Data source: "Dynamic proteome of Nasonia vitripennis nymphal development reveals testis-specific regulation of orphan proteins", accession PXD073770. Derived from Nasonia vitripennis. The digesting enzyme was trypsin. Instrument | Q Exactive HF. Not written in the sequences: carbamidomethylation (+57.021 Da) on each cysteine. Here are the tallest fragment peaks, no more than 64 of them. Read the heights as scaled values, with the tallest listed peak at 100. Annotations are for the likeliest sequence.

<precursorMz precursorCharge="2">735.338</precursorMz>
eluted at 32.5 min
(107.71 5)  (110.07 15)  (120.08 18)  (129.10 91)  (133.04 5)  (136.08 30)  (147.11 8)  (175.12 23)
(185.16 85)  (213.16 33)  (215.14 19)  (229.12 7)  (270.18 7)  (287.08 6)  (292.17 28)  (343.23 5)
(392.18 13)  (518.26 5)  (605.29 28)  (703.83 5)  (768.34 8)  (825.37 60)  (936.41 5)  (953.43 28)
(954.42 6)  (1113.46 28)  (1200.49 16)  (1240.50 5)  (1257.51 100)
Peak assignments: immonium C(cam) at 133.04 | immonium Y at 136.08 | y1 at 175.12 | a2 at 185.16 | b2 at 213.16 | EV internal at 229.12 | b3 at 270.18 | y4 at 518.26 | y5 at 605.29 | y6 at 768.34 | y7 at 825.37 | y8-NH3 at 936.41 | y8 at 953.43 | y9 at 1113.46 | y10 at 1200.49 | y11-NH3 at 1240.50 | y11 at 1257.51
Peptide candidates: {"VIGSCQGYSEVDR": "firm"}
Mods: only the fixed ones | Formula: C60H96N18O23S | Cleavages seen: 9 of 12 | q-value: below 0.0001